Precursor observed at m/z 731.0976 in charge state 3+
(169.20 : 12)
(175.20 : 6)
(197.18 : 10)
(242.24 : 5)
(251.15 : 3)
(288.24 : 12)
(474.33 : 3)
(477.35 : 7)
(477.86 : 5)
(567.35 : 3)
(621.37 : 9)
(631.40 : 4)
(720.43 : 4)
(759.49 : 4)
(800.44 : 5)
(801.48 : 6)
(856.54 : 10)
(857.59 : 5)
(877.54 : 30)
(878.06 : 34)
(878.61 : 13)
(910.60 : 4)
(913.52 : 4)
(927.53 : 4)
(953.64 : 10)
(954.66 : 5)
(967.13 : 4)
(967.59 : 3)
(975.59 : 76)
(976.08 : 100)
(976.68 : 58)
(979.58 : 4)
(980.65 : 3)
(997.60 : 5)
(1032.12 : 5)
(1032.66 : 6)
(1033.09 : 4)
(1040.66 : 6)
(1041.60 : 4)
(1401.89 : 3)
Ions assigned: 175.20 is y1 +R | 288.24 is y2 +I | 631.40 is y5 +MIV | 759.49 is y6 +Q | 856.54 is y7 +P | 953.64 is y8 +P | 477.35 is y8^2+ | 1040.66 is y9 +S | 1401.89 is y12 +DFV | 877.54 is y15^2+ +PVR | 975.59 is y17^2+ +PV | 1032.12 is y18^2+ +I | 242.24 is b2 +KI | 567.35 is b10-H2O^2+ | 857.59 is y7 13C | 954.66 is y8 13C | 1041.60 is y9 13C
Candidates, best first: {"KIPVPVRDFVSPPQMIVIR": "99%"}
Modified residues: none
Theoretical neutral mass: 2190.2711 Da
Error: -0.1 ppm

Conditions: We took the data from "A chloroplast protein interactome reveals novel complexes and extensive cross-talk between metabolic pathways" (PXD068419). Derived from Chlamydomonas reinhardtii. Sample details: material: cells; genotype: expressing Venus-3xFLAG-tagged chloroplast protein; treatment: anti-FLAG affinity purification; medium: TP medium, air bubbling, 150 umol photons m-2 s-1 light; extract: FLAG pull-down eluate, in-gel tryptic digest. The digestion used trypsin. Instrument | Orbitrap Fusion Lumos. Fragment tolerance: 0.5 m/z.